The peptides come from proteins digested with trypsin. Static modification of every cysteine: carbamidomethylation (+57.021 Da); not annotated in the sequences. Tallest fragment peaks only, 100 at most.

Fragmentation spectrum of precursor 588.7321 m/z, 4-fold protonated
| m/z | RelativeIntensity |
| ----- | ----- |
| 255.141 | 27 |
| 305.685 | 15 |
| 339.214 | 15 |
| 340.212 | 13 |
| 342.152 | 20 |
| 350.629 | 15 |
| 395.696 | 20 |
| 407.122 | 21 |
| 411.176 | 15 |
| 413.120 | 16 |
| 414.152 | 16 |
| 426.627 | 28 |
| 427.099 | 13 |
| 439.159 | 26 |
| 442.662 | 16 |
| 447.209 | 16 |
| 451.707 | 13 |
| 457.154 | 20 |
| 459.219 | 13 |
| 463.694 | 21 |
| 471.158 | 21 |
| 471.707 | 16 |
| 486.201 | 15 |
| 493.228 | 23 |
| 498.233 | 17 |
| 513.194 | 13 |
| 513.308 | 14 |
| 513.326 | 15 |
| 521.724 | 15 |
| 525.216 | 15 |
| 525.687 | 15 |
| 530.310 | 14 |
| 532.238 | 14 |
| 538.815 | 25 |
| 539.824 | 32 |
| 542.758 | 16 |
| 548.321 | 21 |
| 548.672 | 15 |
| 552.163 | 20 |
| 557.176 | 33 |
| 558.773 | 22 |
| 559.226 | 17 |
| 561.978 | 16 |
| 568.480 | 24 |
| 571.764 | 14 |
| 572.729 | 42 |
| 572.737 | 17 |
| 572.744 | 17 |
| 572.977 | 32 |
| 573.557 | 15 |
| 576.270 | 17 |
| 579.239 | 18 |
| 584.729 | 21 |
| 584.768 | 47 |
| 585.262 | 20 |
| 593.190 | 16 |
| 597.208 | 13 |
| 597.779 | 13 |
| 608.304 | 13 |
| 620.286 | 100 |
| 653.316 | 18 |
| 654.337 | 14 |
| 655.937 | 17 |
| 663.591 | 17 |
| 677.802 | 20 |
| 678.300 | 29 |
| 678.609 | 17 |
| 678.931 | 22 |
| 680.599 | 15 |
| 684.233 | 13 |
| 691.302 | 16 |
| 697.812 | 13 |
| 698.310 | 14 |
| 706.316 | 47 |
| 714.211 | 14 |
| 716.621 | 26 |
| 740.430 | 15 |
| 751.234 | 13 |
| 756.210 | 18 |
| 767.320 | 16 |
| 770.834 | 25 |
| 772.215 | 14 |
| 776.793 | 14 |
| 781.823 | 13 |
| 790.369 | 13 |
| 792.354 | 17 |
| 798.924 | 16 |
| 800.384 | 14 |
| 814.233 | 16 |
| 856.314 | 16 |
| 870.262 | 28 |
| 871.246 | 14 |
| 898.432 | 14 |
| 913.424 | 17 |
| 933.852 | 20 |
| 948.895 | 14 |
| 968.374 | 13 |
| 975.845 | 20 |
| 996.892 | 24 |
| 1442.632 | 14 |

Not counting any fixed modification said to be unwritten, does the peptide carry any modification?
Reportable modification: yes; oxidation on M2 and phosphorylation on Y7.

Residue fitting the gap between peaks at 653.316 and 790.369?
Difference 137.053, in line with histidine (H) (residue mass 137.059).

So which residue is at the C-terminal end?
Histidine, i.e. H.

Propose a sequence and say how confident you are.
GM[+15.9949]GGHGY[+79.9663]GGAGDASSGFHGGHFVH
How sure: very strong

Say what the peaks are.
y12²⁺ at 620.286, y11²⁺ at 584.768, y14²⁺ at 706.316, prec-CH4SO⁴⁺ at 572.729, b12²⁺ at 557.176, prec-CH4SO⁴⁺ M+1 at 572.977, y13²⁺ M+1 at 678.300, b9-H2O²⁺ at 426.627, b9 at 870.262, y2 at 255.141, y22³⁺ at 716.621, b8²⁺ at 407.122, b10²⁺ at 471.158, y13²⁺ at 677.802, y7²⁺ at 395.696, b21²⁺ at 975.845, b7 at 756.210, y6 at 653.316, y20³⁺ at 678.609, y10-H2O²⁺ at 532.238, y7 at 790.369, b6 at 513.194

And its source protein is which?
Heterogeneous nuclear ribonucleoprotein H3 (HNRNPH3, P31942), residues 175 to 198.

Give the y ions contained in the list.
y2, y6, y7, y11, y12, y13, y14, y20 and y22.